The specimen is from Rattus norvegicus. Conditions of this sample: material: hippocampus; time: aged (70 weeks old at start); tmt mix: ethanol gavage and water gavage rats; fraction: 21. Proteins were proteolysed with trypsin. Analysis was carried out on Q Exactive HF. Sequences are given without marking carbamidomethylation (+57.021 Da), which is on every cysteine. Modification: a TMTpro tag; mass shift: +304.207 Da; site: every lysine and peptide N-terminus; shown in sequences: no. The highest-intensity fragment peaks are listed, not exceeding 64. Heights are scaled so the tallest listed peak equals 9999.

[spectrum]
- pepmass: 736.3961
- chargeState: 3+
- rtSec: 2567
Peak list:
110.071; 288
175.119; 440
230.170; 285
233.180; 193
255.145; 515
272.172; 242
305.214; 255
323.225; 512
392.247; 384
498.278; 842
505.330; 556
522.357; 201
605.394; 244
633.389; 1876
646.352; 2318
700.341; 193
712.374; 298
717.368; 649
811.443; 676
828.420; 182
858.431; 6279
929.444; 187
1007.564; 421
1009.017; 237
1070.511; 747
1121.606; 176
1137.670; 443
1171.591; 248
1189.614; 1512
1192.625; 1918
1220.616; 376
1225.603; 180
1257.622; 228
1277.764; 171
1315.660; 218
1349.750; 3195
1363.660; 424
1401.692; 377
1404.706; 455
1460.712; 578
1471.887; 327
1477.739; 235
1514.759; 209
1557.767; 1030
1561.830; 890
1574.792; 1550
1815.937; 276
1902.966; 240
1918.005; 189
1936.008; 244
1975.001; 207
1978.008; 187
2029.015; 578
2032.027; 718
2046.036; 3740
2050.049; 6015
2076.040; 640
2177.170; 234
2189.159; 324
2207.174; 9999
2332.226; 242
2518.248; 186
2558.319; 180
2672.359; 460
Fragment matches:
mz,ion
175.119,y1
255.145,y2-NH3
272.172,y2
305.214,cleaved tag
392.247,b1
505.330,b2
605.394,a3
633.389,b3
646.352,y6
858.431,y8
1070.511,y10
1137.670,b8
1349.750,b10
1363.660,y13-NH3
1460.712,y14-NH3
1477.739,y14
1557.767,y15-NH3
1561.830,b12
1574.792,y15
1815.937,y17
1918.005,b16-H2O
1936.008,b16
2207.174,prec
Match: SLQPPPGRPDPDLSSSPR (99%)
Modifications: only the fixed ones | Theoretical neutral mass: 2206.1667 Da | Precursor mass error: -0.1 ppm | Intensity explained: 56% | Cleavages seen: 9 of 17 | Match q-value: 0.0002 | Source protein: Serine/threonine-protein kinase BRSK1 (Brsk1, B2DD29) | Taxon: Rattus norvegicus | Observed mass: 2206.166 Da | Residues the ladder does not order: P5-R8, P9-D10, P11-D12, L13-S16